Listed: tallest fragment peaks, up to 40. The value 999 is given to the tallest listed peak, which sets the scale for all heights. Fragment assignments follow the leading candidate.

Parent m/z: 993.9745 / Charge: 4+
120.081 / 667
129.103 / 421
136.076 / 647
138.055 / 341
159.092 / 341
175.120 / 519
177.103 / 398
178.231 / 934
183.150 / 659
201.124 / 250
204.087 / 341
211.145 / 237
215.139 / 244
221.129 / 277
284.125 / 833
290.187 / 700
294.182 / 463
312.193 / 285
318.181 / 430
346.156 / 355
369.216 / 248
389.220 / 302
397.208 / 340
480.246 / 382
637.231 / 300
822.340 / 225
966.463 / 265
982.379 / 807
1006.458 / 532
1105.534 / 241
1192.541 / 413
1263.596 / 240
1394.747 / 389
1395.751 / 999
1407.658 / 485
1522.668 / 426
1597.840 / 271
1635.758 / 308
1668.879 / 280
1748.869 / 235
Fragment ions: 120.08 (imm F) | 129.10 (y1-H2O) | 136.08 (imm Y) | 284.13 (int(PAD)) | 294.18 (int(PIT-H2O)) | 312.19 (int(PIT)) | 346.16 (b2) | 397.21 (int(PADI)) | 637.23 (int(PDYTC[+57.0215])) | 822.34 (b6) | 982.38 (b7) | 1006.46 (y9) | 1105.53 (y10) | 1192.54 (y11) | 1263.60 (y12) | 1407.66 (y14) | 1522.67 (y15) | 1635.76 (y16) | 1748.87 (y17)
Peptide matches:
1) [+57.0215]-KC[+57.0215]PDYTC[+57.0215]PITFSSPADITILLDGSASVGSHNFDTTK (prob. 35%)
2) other (prob. 65%)
Observed mass: 3971.869 Da

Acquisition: Source species: Homo sapiens. Experimental condition: material: nucleus pulposus; treatment: ex vivo explant culture with heavy arginine and lysine in hypoxia (1% oxygen); time: 7 days; medium: arginine- and lysine-free alpha-MEM with 10% dialysed FBS, Arg6 and Lys4. Proteins were digested with trypsin. For these measurements the instrument was Orbitrap Fusion Lumos and fragmentation was done by HCD.